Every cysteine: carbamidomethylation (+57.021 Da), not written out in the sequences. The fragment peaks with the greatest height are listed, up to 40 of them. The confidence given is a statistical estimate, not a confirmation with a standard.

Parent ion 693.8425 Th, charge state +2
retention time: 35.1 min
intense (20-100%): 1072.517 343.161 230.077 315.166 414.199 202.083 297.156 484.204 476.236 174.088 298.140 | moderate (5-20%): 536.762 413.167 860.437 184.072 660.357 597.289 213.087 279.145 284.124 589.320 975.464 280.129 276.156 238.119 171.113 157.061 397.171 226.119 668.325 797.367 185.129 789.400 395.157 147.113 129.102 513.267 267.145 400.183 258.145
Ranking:
#1 NSLPDAEAIAEEK: confident
Modified residues: none
Calculated monoisotopic mass: 1385.6674 Da
Precursor error: +2.2 ppm
Matched intensity: 62%
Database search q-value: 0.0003
From protein: Thymosin beta (BOX15_Mlig018236g1, A0A267EH22)
Residues: 100-112
Order not fixed by the main ion series: N1-S2, A10-E11
Peak identities:
y1-H2O: 129.102
y1: 147.113
a2: 174.088
b2-H2O: 184.072
int(AI): 185.129
b2: 202.083
int(PD): 213.087
y2-H2O: 258.145
y2: 276.156
int(PDA): 284.124
b3-H2O: 297.156
b3-NH3: 298.140
b3: 315.166
int(PDAE): 413.167
y4: 476.236
int(PDAEA): 484.204
y10²⁺: 536.762
y5: 589.320
int(PDAEAI): 597.289
y6: 660.357
y7: 789.400
y8: 860.437
y9: 975.464
y10: 1072.517

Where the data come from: The origin of the sample is Macrostomum lignano. Recorded for this sample: strain: DV1; material: tail tissue; extract: deglycosylated. Proteins were cut into peptides with trypsin. Setup: Q Exactive, HCD.